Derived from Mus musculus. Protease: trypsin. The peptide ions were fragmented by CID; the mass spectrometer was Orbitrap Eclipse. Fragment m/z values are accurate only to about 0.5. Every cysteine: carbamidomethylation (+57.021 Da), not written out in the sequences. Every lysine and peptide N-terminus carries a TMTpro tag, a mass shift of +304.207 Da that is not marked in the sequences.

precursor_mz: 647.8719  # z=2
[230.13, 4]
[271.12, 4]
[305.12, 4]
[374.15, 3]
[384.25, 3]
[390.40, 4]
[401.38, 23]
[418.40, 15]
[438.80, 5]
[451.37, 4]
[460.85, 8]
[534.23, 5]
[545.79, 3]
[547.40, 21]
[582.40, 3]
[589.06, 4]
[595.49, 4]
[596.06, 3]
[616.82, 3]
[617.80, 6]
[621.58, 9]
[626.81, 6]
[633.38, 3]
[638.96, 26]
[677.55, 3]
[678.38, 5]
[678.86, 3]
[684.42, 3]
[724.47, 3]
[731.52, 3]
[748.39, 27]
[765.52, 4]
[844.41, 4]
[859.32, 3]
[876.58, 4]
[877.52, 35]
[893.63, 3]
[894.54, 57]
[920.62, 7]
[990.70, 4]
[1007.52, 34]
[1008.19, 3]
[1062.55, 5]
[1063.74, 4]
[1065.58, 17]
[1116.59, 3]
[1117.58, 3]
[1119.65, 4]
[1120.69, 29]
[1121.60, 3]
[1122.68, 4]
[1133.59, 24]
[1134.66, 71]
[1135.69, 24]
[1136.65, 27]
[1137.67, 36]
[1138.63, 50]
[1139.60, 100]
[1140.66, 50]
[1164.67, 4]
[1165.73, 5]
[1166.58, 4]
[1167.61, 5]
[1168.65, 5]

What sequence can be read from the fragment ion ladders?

Given a precursor m/z of 647.8719 and a charge of 2+, the neutral mass equals 1293.729 Da.

y series, read from the C-terminus, starting from water plus a proton (19.018):
y? 401.38: +382.36 = a gap that this step does not resolve
y? 748.39: +347.01 = a gap that this step does not resolve
y? 877.52: +129.13 = E
Delta (MH+ - last y): 417.22 = L/I with the terminal +304.21

b ions, from the N-terminus, starting at a proton (1.007):
b1 418.40: +417.39 = L/I with the terminal +304.21
b2 547.40: +129.00 = E
b3 678.38: +130.98 = M
b4 765.52: +87.14 = S
b5 894.54: +129.02 = E
b6 1007.52: +112.98 = L/I
b7 1120.69: +113.17 = L/I
Delta mass, final b ion to full peptide (MH+ minus water): 156.04 = R

Matched to LEMSELLR, 1293.729 Da calc. The steps do not tell L from I, so the letters chosen there are not shown by the ladders.

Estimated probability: 0.99
Fragment matches:
m/z 894.54: b5
m/z 877.52: y7
m/z 1007.52: b6
m/z 1120.69: b7
m/z 748.39: y6
m/z 638.96: prec-H2O++
m/z 401.38: y3
m/z 547.40: b2
m/z 418.40: b1
m/z 678.38: b3
m/z 876.58: b5-H2O
m/z 390.40: a1
m/z 765.52: b4
m/z 1121.60: b7 13C
m/z 731.52: y6-NH3
m/z 384.25: y3-NH3